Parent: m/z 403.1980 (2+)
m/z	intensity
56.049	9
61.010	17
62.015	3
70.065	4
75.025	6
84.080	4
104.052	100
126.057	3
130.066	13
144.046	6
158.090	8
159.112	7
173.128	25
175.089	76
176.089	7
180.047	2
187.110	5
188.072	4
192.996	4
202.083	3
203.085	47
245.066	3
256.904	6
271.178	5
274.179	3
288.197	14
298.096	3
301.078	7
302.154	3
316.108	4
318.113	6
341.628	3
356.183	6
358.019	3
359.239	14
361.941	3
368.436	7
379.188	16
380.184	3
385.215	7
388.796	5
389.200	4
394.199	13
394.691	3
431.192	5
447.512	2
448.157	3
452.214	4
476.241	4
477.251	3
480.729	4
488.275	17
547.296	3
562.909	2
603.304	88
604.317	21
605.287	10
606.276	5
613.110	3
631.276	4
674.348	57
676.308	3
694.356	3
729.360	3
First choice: MADEALR, 0.98
PTMs: none; Monoisotopic mass: 804.3800 Da; Taxon: Haloferax mediterranei; Observed mass: 804.381 Da; Order taken from the database: A5-L6
Peak assignments: y3 +ALR = 359.239, y4 +E = 488.275, y5 +D = 603.304, y5++ = 302.154, y6 +A = 674.348, b2 +MA = 203.085, b3 +D = 318.113, b6 +EAL = 631.276, y1-NH3 = 158.090, y2-NH3 = 271.178, a2 = 175.089, prec-H2O++ = 394.199, prec-NH3++ = 394.691, imm. M = 104.052

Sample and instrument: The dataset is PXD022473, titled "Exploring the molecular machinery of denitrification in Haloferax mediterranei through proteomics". Source species: Haloferax mediterranei ATCC 33500. Sample conditions: strain: R-4 (ATCC 33500); material: membrane fraction (detergent micelles); genotype: wild type; treatment: anaerobic with 50 mM nitrate (denitrifying); time: 6 days anaerobic incubation; medium: 20% salt water with 0.5% yeast extract; extract: Triton X-100 solubilised membrane proteins; method: reversed-phase peptide LC, positive ESI QTOF, Auto MS/MS. Digest: trypsin. Fragment ions were generated by CID.